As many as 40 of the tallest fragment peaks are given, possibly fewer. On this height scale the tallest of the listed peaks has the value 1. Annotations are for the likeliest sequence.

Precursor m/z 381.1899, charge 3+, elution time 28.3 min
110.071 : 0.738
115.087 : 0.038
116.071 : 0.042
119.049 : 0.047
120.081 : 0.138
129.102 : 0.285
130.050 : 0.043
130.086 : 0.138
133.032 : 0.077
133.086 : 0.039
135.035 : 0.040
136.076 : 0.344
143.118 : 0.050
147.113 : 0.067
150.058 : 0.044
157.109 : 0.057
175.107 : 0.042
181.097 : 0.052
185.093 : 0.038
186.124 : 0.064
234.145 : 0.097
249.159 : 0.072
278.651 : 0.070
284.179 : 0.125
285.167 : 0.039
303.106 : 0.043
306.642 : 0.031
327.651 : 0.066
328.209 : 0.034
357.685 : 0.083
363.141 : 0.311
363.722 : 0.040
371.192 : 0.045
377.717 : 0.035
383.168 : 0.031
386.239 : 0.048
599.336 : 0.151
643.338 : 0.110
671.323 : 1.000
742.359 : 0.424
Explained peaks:
y1	150.06
b2	285.17
b4²⁺	278.65
b5	671.32
b6	742.36
b3-NH3	383.17
b5-NH3²⁺	327.65
immonium H	110.07
Plausible peptides: {"RQDRDALHM": "98%"}
Monoisotopic mass: 1140.5458 Da; Share of listed intensity explained: 46%; Bond coverage: 5 of 8; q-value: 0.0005; Order not fixed by the main ion series: R1-Q2, D3-R4, L7-H8

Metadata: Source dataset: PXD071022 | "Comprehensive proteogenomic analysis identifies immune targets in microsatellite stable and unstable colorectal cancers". The sample derives from Homo sapiens. Recorded for this sample: material: primary tumor tissue (colon); clinical group: gastrointestinal stromal tumor; extract: HLA class I peptides (W6/32 immunoprecipitation). Keep in mind that nobody digested this sample with a protease before measuring it. Tandem mass spectra were obtained on Orbitrap Ascend.